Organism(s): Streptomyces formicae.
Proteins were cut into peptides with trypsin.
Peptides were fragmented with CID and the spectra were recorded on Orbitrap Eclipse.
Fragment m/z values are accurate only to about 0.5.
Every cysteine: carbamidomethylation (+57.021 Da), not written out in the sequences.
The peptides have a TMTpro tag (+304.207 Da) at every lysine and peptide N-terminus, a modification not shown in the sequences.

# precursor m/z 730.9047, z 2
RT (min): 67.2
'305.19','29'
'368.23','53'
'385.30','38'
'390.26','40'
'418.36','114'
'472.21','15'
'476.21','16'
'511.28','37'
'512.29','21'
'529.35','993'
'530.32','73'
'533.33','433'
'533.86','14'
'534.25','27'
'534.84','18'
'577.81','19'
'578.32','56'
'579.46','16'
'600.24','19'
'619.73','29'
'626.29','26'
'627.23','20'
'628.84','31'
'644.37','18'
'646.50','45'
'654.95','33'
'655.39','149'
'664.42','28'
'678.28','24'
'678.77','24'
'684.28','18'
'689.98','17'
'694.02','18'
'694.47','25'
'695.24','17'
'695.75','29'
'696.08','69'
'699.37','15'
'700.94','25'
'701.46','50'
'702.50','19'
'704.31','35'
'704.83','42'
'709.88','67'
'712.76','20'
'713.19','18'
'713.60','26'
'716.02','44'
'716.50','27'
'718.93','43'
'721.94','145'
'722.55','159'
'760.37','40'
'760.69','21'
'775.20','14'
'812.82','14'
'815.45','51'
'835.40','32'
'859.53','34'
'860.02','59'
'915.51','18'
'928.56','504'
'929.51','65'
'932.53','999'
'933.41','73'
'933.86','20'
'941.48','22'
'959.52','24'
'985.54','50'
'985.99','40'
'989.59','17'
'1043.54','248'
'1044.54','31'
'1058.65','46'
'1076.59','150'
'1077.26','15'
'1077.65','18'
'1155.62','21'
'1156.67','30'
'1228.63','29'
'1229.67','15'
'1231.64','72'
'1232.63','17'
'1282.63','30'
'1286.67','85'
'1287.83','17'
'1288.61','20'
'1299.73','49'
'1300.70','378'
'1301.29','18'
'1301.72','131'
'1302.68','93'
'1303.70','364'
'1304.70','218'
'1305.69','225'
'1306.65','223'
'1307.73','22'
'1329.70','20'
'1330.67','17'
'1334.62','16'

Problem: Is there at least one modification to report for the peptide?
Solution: No, none to report.

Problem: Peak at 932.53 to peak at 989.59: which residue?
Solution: The peaks are 57.06 apart, matching glycine (G) with residue mass 57.02.

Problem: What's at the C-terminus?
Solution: R, that is, arginine.

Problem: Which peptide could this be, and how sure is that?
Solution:
- IDINGDGSPLR (99%)

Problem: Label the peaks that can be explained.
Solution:
| m/z | ion |
|---|---|
| 932.53 | b6+ |
| 529.35 | y5+ |
| 928.56 | y9+ |
| 533.33 | b2+ |
| 1043.54 | y10+ |
| 1076.59 | b8+ |
| 721.94 | precursor-H2O++ |
| 418.36 | b1+ |
| 1286.67 | b10+ |
| 530.32 | y5+ iso1 |
| 933.41 | b6+ iso1 |
| 929.51 | y9+ iso1 |
| 368.23 | y3-NH3+ |
| 815.45 | y8+ |
| 701.46 | y7+ |
| 1058.65 | b8-H2O+ |
| 646.50 | b3+ |
| 390.26 | a1+ |
| 385.30 | y3+ |
| 511.28 | y5-H2O+ |
| 1044.54 | y10+ iso1 |
| 1156.67 | b9-NH3+ |
| 626.29 | y6-H2O+ |
| 1155.62 | b9-H2O+ |
| 702.50 | y7+ iso1 |
| 989.59 | b7+ |
| 1287.83 | b10+ iso1 |

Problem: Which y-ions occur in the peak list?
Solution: y3, y5, y7, y8, y9 and y10.

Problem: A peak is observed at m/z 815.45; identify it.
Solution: Assignment for m/z 815.45: y8+, i.e. the last 8 residues (NGDGSPLR), charge 1+.

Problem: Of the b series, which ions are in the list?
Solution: b1, b2, b3, b6, b7, b8 and b10.